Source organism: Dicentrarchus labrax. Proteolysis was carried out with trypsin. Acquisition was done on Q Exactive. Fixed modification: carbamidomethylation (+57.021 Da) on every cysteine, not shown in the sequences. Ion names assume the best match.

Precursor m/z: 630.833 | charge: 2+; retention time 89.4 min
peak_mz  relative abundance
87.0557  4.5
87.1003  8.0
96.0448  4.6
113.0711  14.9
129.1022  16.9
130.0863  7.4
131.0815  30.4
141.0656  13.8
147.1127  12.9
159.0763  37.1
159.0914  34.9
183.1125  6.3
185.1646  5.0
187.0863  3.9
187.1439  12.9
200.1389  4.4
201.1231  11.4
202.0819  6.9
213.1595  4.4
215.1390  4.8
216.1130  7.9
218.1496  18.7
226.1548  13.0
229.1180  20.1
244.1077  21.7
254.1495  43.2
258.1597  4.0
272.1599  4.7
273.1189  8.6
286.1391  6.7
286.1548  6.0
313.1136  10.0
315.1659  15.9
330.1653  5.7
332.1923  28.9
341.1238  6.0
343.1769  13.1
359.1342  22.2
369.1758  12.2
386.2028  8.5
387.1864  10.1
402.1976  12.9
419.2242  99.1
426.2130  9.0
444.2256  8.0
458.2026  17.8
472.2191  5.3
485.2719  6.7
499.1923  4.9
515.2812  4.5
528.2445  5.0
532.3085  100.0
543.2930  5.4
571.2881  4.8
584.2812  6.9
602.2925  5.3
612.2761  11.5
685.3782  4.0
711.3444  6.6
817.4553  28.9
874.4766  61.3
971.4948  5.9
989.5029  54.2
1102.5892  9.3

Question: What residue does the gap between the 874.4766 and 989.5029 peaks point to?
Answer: Delta = 115.0263; match: aspartate (D) (residue mass 115.0269).

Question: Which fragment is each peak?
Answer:
y1	147.1127
y2	218.1496
y3	332.1923
y4	419.2242
y5	532.3085
y7	817.4553
y8	874.4766
y9	989.5029
y10	1102.5892
b2	159.0763
b3	272.1599
b4	387.1864
y1-18	129.1022
y1-17	130.0863
y2-18	200.1389
y2-17	201.1231
y3-17	315.1659
y4-17	402.1976
y5-17	515.2812
y9-18	971.4948
b2-18	141.0656
b3-18	254.1495
b4-18	369.1758
b6-18	612.2761
b7-18	711.3444
a2	131.0815
internal VI-28	185.1646
internal TL-28	187.1439
internal SN	202.0819
internal VI	213.1595
internal TL	215.1390
internal GW-28	216.1130
internal LD	229.1180
internal GW	244.1077
internal WV-28	258.1597
internal SNA	273.1189
internal LDG	286.1391
internal WV	286.1548
internal TLD	330.1653
internal GWV	343.1769
internal DGW	359.1342
internal ISNA	386.2028
internal DGWV	458.2026
internal LDGW	472.2191
imm N	87.0557
imm W	159.0914

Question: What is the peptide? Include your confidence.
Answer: GTLDGWVISNAK - 99%

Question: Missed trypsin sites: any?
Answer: No.

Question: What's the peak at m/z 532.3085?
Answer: The signal at m/z 532.3085 is annotated y5: the last 5 residues (ISNAK), charge 1+.